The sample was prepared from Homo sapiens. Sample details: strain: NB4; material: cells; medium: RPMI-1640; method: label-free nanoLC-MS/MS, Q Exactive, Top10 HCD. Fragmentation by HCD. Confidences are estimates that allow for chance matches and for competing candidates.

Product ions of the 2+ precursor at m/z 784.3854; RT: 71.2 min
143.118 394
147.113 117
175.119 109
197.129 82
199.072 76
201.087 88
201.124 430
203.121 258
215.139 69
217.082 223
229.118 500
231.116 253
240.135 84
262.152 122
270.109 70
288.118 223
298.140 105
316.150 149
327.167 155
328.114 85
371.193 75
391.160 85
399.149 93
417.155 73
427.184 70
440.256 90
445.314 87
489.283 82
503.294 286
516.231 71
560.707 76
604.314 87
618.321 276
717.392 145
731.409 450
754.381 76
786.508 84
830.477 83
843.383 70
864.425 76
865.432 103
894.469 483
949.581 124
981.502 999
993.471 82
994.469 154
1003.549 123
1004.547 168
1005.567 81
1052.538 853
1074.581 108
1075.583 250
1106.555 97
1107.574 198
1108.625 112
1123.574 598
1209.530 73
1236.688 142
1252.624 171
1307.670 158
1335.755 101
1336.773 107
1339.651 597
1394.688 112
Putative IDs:
* VESEAASYLDQISR (confidence 99%)
Formula: C66H106N18O26
Precursor mass error: +2.3 ppm
Share of listed intensity explained: 59%
Bond coverage: 11 of 13
Taxon: Homo sapiens
Identified fragments: 981.50 y8 | 1052.54 y9 | 1123.57 y10 | 1339.65 y12 | 229.12 b2 | 894.47 y7 | 731.41 y6 | 201.12 a2 | 503.29 y4 | 618.32 y5 | 217.08 int. ES | 288.12 int. SEA | 1252.62 y11 | 316.15 b3 | 262.15 y2 | 175.12 y1 | 298.14 b3-H2O | 1106.56 y10-NH3 | 201.09 int. EA | 199.07 int. ES-H2O | 516.23 b5 | 270.11 int. SEA-H2O | 427.18 b4-H2O